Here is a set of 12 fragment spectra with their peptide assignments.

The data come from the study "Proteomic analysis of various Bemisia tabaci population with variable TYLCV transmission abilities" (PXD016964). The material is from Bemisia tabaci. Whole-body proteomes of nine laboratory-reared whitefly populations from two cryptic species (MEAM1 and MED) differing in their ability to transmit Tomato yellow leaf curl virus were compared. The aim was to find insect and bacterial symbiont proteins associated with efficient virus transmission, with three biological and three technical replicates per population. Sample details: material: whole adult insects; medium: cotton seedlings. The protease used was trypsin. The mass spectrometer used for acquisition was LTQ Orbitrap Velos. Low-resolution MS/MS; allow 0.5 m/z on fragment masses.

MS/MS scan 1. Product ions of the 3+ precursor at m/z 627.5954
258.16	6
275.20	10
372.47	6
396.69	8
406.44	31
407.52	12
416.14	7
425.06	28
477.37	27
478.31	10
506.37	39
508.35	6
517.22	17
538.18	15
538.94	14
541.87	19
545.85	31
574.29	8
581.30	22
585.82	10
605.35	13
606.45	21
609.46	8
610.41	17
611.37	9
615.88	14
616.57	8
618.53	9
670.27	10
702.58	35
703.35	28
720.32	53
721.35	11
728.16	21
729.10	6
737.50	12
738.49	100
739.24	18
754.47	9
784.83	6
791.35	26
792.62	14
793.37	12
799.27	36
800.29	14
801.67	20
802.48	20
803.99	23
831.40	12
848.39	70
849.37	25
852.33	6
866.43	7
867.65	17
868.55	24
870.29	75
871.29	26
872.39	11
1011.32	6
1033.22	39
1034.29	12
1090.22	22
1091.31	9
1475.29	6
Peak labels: 275.20 -> y2, 406.44 -> y3, 477.37 -> y4, 605.35 -> y5, 720.32 -> y6, 791.35 -> y7, 848.39 -> y8, 425.06 -> y8^2, 1011.32 -> y9, 506.37 -> y9^2, 541.87 -> y10^2, 606.45 -> y11^2, 737.50 -> y13^2, 670.27 -> b5, 799.27 -> b6, 870.29 -> b7, 1033.22 -> b8, 517.22 -> b8^2, 545.85 -> b9^2, 581.30 -> b10^2, 702.58 -> b12^2, 738.49 -> b13^2, 803.99 -> b14^2, 258.16 -> y2-17, 852.33 -> b7-18, 508.35 -> b8-18^2, 867.65 -> y15^2 or b15^2, 407.52 -> y3 13C, 478.31 -> y4 13C, 721.35 -> y6 13C, 800.29 -> b6 13C, 849.37 -> y8 13C, 871.29 -> b7 13C, 1034.29 -> b8 13C
Call: FMEC(+45.99)LEAYGADQAMQK
Estimated confidence: secure, 99%
Calculated mass: 1879.7613 Da
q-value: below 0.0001

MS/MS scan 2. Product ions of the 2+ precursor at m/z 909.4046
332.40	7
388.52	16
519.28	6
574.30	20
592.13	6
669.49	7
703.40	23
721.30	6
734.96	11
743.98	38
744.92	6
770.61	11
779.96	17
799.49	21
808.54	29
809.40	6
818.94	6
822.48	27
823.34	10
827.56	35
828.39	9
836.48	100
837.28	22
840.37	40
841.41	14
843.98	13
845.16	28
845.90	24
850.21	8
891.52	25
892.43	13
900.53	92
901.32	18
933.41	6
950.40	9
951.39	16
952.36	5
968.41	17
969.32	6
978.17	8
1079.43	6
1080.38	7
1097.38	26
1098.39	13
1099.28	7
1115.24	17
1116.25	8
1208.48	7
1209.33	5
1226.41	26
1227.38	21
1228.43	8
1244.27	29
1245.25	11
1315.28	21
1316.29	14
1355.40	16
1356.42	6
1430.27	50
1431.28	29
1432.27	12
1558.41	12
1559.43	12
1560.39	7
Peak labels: 574.30 -> y5, 703.40 -> y6, 840.37 -> y7, 968.41 -> y8, 1097.38 -> y9, 1226.41 -> y10, 1355.40 -> y11, 743.98 -> y12^2, 808.54 -> y13^2, 843.98 -> y14^2, 592.13 -> b5, 721.30 -> b6, 850.21 -> b7, 978.17 -> b8, 1115.24 -> b9, 1244.27 -> b10, 1315.28 -> b11, 1430.27 -> b12, 1558.41 -> b13, 836.48 -> b14^2, 950.40 -> y8-18, 951.39 -> y8-17, 1079.43 -> y9-18, 1080.38 -> y9-17, 1208.48 -> y10-18, 900.53 -> p-18^2, 841.41 -> y7 13C, 952.36 -> y8-17 13C, 969.32 -> y8 13C, 1098.39 -> y9 13C, 1116.25 -> b9 13C, 1227.38 -> y10 13C, 1245.25 -> b10 13C, 1316.29 -> b11 13C, 1356.42 -> y11 13C, 1431.28 -> b12 13C, 1559.43 -> b13 13C
Call: MAEMEEEQHEADKLK
Estimated confidence: secure, 99%
Calculated mass: 1816.7971 Da
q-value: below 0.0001

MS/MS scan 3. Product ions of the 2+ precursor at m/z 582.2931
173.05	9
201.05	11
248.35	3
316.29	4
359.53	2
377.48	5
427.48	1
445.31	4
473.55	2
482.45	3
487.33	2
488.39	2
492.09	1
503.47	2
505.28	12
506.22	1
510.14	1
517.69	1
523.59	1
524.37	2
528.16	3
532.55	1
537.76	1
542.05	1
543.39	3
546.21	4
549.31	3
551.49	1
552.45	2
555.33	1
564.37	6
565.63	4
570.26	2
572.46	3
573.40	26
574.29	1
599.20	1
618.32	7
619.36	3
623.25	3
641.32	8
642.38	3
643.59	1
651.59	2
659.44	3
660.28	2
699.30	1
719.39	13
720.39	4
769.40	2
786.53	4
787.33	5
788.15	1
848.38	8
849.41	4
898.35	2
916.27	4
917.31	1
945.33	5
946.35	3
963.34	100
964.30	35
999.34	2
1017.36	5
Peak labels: 505.28 -> y4, 618.32 -> y5, 719.39 -> y6, 848.38 -> y7, 963.34 -> y8, 482.45 -> y8^2, 201.05 -> b2, 445.31 -> b4, 546.21 -> b5, 659.44 -> b6, 787.33 -> b7, 916.27 -> b8, 1017.36 -> b9, 945.33 -> y8-18, 528.16 -> b5-18, 641.32 -> b6-18, 173.05 -> a2, 573.40 -> p-18^2, 506.22 -> y4 13C, 619.36 -> y5 13C, 642.38 -> b6-18 13C, 720.39 -> y6 13C, 788.15 -> b7 13C, 849.41 -> y7 13C, 917.31 -> b8 13C, 964.30 -> y8 13C
Call: TVDETIQETK
Estimated confidence: secure, 99%
Calculated mass: 1162.5717 Da
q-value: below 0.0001

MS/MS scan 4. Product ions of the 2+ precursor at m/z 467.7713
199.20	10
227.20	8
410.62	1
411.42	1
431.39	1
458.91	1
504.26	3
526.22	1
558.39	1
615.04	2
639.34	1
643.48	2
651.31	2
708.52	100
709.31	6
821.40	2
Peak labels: 504.26 -> y4, 708.52 -> y6, 227.20 -> b2, 199.20 -> a2
Call: IIGFDTLR
Estimated confidence: secure, 99%
Calculated mass: 933.5284 Da
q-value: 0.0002

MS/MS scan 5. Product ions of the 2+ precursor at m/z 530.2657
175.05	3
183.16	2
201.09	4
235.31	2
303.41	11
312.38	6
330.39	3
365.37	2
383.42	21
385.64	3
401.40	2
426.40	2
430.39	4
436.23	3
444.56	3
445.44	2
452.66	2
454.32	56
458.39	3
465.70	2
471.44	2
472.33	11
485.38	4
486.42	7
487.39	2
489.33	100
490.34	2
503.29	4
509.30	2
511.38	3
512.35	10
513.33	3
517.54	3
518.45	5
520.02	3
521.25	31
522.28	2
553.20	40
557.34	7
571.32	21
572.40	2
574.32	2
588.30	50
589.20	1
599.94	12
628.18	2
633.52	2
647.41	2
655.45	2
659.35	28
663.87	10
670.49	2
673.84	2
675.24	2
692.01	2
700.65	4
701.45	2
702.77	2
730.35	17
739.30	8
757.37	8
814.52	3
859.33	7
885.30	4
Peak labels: 175.05 -> y1, 303.41 -> y2, 489.33 -> y3, 588.30 -> y4, 659.35 -> y5, 730.35 -> y6, 859.33 -> y7, 430.39 -> y7^2, 201.09 -> b2, 571.32 -> b6, 757.37 -> b7, 885.30 -> b8, 454.32 -> b5-18, 553.20 -> b6-18, 739.30 -> b7-18, 472.33 -> b5 or y3-17, 521.25 -> p-18^2, 490.34 -> y3 13C, 572.40 -> b6 13C, 589.20 -> y4 13C
Call: EAEAAVWQR
Estimated confidence: secure, 99%
Calculated mass: 1058.5145 Da
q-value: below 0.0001

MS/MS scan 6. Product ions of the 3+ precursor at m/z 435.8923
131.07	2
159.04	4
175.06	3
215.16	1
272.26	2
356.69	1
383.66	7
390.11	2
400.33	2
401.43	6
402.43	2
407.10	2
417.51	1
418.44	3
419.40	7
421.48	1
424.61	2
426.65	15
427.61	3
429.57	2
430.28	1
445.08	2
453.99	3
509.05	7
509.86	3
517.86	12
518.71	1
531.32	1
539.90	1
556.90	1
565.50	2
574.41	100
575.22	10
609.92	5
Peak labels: 453.99 -> y8^2, 517.86 -> y9^2, 574.41 -> y10^2, 609.92 -> y11^2, 159.04 -> b2, 272.26 -> b3, 565.50 -> y10-18^2
Call: SALQQSETEGKK
Estimated confidence: probable, 90%
Calculated mass: 1304.6572 Da
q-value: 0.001

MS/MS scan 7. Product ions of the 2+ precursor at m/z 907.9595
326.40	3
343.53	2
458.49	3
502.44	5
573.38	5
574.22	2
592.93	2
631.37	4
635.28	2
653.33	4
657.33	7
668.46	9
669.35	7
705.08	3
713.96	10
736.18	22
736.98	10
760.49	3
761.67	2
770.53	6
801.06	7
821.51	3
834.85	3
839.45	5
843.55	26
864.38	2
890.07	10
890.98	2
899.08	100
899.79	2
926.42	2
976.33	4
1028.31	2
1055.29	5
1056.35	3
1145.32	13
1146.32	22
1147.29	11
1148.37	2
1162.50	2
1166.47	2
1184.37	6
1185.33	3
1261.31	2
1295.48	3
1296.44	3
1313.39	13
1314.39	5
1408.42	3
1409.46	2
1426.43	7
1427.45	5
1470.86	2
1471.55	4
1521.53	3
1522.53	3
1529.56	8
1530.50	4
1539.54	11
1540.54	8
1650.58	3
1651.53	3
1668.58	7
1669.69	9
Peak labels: 976.33 -> y8, 1162.50 -> y9, 1529.56 -> y13, 843.55 -> y14^2, 926.42 -> b8, 1055.29 -> b9, 1184.37 -> b10, 1313.39 -> b11, 1426.43 -> b12, 713.96 -> b12^2, 1539.54 -> b13, 1668.58 -> b14, 1145.32 -> y9-17, 635.28 -> b6-18, 1166.47 -> b10-18, 1295.48 -> b11-18, 1408.42 -> b12-18, 1521.53 -> b13-18, 1650.58 -> b14-18, 1651.53 -> b14-17, 899.08 -> p-18^2, 1056.35 -> b9 13C, 1185.33 -> b10 13C, 1314.39 -> b11 13C, 1427.45 -> b12 13C, 1530.50 -> y13 13C, 1540.54 -> b13 13C, 1669.69 -> b14 13C
Call: ERPAAQWSEEELLEK
Estimated confidence: probable, 90%
Calculated mass: 1813.8846 Da
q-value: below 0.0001

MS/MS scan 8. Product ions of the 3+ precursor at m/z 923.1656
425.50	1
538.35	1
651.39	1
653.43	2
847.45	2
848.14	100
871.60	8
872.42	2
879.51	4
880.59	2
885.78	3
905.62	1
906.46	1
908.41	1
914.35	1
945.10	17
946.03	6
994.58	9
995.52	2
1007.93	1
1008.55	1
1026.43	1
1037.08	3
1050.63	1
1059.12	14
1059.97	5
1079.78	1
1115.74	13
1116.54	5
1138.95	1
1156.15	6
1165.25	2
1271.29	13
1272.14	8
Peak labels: 994.58 -> y17^2, 1059.12 -> y18^2, 1115.74 -> y19^2, 1165.25 -> y20^2, 1271.29 -> y22^2, 848.14 -> y22^3, 885.78 -> y23^3, 1156.15 -> y20-18^2, 945.10 -> y16^2 or b17^2
Call: ILPDVIEVFPTSVIHVEYEQQALK
Estimated confidence: probable, 90%
Calculated mass: 2766.4844 Da
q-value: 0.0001

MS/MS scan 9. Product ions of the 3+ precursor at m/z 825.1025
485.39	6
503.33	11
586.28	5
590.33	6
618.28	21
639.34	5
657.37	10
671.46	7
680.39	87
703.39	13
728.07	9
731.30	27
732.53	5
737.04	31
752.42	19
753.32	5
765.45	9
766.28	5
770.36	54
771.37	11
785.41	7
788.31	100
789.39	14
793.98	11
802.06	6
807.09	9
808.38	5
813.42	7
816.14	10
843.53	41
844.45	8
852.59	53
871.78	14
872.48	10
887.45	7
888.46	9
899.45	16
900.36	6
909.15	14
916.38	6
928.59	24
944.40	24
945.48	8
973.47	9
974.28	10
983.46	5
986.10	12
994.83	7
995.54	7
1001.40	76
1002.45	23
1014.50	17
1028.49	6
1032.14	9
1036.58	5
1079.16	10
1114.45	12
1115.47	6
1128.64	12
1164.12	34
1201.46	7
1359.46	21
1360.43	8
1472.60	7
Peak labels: 503.33 -> y5, 618.28 -> y6, 731.30 -> y7, 788.31 -> y8, 887.45 -> y9, 944.40 -> y10, 1001.40 -> y11, 1114.45 -> y12, 852.59 -> y17^2, 909.15 -> y18^2, 994.83 -> y20^2, 586.28 -> b6, 657.37 -> b7, 770.36 -> b8, 899.45 -> b9, 1359.46 -> b13, 680.39 -> b13^2, 1472.60 -> b14, 737.04 -> b14^2, 765.45 -> b15^2, 793.98 -> b16^2, 843.53 -> b17^2, 871.78 -> b18^2, 928.59 -> b19^2, 1014.50 -> b21^2, 1079.16 -> b22^2, 1128.64 -> b23^2, 1164.12 -> b24^2, 983.46 -> y11-18, 639.34 -> b7-18, 752.42 -> b8-18, 1028.49 -> b10-18, 671.46 -> b13-18^2, 728.07 -> b14-18^2, 986.10 -> b20^2 or y20-18^2, 771.37 -> b8 13C, 789.39 -> y8 13C, 900.36 -> b9 13C, 945.48 -> y10 13C, 1002.45 -> y11 13C, 1115.47 -> y12 13C, 1360.43 -> b13 13C
Call: LGSQVTAIEFQNAIGGVGIDGEVAK
Estimated confidence: secure, 99%
Calculated mass: 2472.2860 Da
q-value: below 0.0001

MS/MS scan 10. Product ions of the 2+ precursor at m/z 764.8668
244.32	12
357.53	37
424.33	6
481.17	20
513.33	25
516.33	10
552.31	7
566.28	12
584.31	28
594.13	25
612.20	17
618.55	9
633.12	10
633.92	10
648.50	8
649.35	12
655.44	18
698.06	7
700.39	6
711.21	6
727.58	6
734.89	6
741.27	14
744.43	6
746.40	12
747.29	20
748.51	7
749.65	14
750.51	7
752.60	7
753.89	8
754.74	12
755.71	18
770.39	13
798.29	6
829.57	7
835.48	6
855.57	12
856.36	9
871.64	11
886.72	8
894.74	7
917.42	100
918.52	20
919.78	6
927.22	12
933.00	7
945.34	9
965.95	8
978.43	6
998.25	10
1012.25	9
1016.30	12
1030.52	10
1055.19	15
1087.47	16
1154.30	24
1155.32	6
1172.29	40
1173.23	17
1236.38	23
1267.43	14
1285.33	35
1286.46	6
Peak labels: 244.32 -> y2, 357.53 -> y3, 513.33 -> y5, 584.31 -> y6, 655.44 -> y7, 770.39 -> y8, 917.42 -> y9, 1030.52 -> y10, 1087.47 -> y11, 1236.38 -> y12, 700.39 -> y13^2, 612.20 -> b5, 945.34 -> b8, 1016.30 -> b9, 1172.29 -> b11, 1285.33 -> b12, 566.28 -> y6-18, 481.17 -> b4-18, 594.13 -> b5-18, 741.27 -> b6-18, 927.22 -> b8-18, 998.25 -> b9-18, 1055.19 -> b10-18, 1154.30 -> b11-18, 1267.43 -> b12-18, 755.71 -> p-18^2, 918.52 -> y9 13C, 1155.32 -> b11-18 13C, 1173.23 -> b11 13C, 1286.46 -> b12 13C
Call: EYC(+45.99)GLFDAAGVLPK
Estimated confidence: probable, 90%
Calculated mass: 1527.7102 Da
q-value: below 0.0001

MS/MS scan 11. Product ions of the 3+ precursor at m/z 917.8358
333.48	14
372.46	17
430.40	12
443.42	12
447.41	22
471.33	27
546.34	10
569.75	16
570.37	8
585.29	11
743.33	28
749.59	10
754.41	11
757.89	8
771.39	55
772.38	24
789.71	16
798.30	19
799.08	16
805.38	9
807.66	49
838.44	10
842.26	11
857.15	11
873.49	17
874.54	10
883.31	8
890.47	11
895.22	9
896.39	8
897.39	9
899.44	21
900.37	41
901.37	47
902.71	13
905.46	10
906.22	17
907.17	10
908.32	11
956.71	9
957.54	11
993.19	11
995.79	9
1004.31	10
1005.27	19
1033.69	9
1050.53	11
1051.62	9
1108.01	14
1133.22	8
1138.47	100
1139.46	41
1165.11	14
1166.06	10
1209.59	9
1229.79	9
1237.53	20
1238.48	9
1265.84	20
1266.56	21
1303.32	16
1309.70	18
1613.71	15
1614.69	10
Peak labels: 743.33 -> y7, 842.26 -> y8, 1138.47 -> y11, 569.75 -> y11^2, 1237.53 -> y12, 1004.31 -> b9, 757.89 -> b14^2, 1613.71 -> b15, 807.66 -> b15^2, 1005.27 -> b19^2, 1033.69 -> b20^2, 1229.79 -> b24^2, 899.44 -> b8-18, 900.37 -> b8-17, 1303.32 -> b25^2 or y25-18^2, 1139.46 -> y11 13C, 1238.48 -> y12 13C, 1614.69 -> b15 13C
Call: KLNFITLSSPLATQVPQAVGSAYAFK
Estimated confidence: probable, 90%
Calculated mass: 2750.5007 Da
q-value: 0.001

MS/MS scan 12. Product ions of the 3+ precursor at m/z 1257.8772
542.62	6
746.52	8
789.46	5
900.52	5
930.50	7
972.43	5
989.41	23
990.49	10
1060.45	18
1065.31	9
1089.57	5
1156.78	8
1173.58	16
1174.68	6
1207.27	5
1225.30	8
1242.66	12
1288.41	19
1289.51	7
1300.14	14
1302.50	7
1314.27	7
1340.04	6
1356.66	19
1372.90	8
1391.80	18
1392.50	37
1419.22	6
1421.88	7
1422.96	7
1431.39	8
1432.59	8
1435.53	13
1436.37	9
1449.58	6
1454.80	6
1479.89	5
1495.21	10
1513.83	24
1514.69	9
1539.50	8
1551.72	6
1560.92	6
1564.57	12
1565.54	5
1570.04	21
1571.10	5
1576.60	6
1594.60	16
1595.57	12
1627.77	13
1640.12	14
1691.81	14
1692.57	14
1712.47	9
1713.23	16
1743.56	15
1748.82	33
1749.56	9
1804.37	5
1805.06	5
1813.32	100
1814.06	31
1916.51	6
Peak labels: 989.41 -> y8, 1060.45 -> y9, 1288.41 -> y11, 1435.53 -> y12, 1564.57 -> y13, 1089.57 -> y18^2, 1495.21 -> y24^2, 1551.72 -> y25^2, 1712.47 -> y28^2, 930.50 -> b8, 1302.50 -> b11, 1431.39 -> b12, 1594.60 -> b13, 1743.56 -> b14, 1242.66 -> b20^2, 1356.66 -> b22^2, 1392.50 -> b23^2, 1513.83 -> b25^2, 1570.04 -> b26^2, 1627.77 -> b27^2, 1748.82 -> b29^2, 1813.32 -> b30^2, 972.43 -> y8-17, 1576.60 -> b13-18, 1173.58 -> y10 or b10, 1300.14 -> y21^2 or b21^2, 990.49 -> y8 13C, 1289.51 -> y11 13C, 1436.37 -> y12 13C, 1565.54 -> y13 13C, 1595.57 -> b13 13C
Call: YALPPQIFNEEEYC(+45.99)GDYEEFDLANELDELEK
Estimated confidence: secure, 99%
Calculated mass: 3770.6168 Da
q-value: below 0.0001